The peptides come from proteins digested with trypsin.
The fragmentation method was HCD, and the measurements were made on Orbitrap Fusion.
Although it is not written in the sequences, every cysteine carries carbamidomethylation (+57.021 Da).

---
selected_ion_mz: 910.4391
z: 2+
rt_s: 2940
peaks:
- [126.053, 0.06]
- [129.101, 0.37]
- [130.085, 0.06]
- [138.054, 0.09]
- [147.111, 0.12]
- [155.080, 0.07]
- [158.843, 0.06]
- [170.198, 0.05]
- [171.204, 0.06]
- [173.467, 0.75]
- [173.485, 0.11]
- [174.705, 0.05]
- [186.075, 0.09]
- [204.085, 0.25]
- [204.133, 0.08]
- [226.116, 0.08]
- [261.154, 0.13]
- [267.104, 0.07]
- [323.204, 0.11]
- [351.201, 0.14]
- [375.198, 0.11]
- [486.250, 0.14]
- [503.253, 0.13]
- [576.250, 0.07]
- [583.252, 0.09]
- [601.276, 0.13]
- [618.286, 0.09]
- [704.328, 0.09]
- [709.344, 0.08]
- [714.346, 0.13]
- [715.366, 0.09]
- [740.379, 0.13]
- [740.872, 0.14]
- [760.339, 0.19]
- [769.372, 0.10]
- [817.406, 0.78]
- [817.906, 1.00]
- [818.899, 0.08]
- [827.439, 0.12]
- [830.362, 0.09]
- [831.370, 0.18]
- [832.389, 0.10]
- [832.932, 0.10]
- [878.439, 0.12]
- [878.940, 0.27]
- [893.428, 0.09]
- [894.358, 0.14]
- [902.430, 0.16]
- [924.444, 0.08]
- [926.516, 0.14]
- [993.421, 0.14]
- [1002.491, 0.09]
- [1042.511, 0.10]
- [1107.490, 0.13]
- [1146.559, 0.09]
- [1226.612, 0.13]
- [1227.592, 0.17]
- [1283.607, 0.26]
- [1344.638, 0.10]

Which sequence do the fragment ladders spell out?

The 2+ precursor ion, m/z 910.4391, has neutral mass 1818.864 Da.

y ions, from the C-terminus, starting at water plus a proton (19.018):
y1 147.111: +128.093 = K
y2 261.154: +114.043 = N
y3 375.198: +114.044 = N
y4 503.253: +128.055 = Q
y5 618.286: +115.033 = D
y7 894.358: +276.072 = a gap (could be E + M(+15.99), in either order)
y8 993.421: +99.063 = V
The last y ion falls 826.45 short of MH+, which corresponds to an unread stretch

Beginning at a proton (1.007), read the b ions from the N-terminus:
b ion 486.250: +485.243 = an unread stretch
b ion 601.276: +115.026 = D
b ion 827.439: +226.163 = a gap consistent with L/I + L/I
b ion 926.516: +99.077 = V

These singly charged ions give only part of the sequence: <485.243>D<226.163>V<276.072>DQNNK.

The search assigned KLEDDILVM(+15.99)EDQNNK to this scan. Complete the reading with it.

Gap 485.243 -> KLED (485.249)
Gap 226.163 -> IL (226.168)
Gap 276.072 -> M(+15.99)E (276.078)
Total: 1818.867 Da calculated, 1818.864 Da from the precursor.

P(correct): 0.99
Ions assigned:
- 129.101: y(1)-H2O
- 130.085: y(1)-NH3
- 147.111: y(1)
- 261.154: y(2)
- 375.198: y(3)
- 486.250: b(4)
- 503.253: y(4)
- 601.276: b(5)
- 618.286: y(5)
- 714.346: b(12)-H2O 2+
- 827.439: b(7)
- 830.362: y(7)-CH4SO
- 878.439: parent-CH4SO 2+
- 894.358: y(7)
- 926.516: b(8)
- 993.421: y(8)
- 1042.511: y(9)-CH4SO